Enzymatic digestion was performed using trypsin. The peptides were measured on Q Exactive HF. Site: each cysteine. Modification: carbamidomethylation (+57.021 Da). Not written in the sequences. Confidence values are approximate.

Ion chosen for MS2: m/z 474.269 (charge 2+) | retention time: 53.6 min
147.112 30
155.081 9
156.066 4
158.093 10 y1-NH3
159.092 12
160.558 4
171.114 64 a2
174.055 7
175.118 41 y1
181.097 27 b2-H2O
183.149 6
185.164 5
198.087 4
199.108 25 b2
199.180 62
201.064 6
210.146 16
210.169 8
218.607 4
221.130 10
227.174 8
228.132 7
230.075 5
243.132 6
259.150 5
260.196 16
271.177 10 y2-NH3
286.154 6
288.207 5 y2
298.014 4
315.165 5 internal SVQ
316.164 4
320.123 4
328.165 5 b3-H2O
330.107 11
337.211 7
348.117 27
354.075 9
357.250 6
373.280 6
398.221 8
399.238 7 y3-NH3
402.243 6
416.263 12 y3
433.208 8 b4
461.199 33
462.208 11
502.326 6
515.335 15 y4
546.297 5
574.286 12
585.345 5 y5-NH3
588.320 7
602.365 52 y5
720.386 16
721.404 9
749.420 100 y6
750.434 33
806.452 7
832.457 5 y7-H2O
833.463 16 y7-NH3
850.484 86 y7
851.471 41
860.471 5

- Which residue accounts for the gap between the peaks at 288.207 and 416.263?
  Delta = 128.056; match: glutamine (Q) (residue mass 128.059).

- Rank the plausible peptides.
  * PTFSVQLR (high, 99%)

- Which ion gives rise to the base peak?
  Peak at m/z 749.420, assigned y6: the last 6 residues (FSVQLR), charge 1+.

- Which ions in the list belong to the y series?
  y1, y2, y3, y4, y5, y6 and y7.

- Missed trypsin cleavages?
  No missed sites.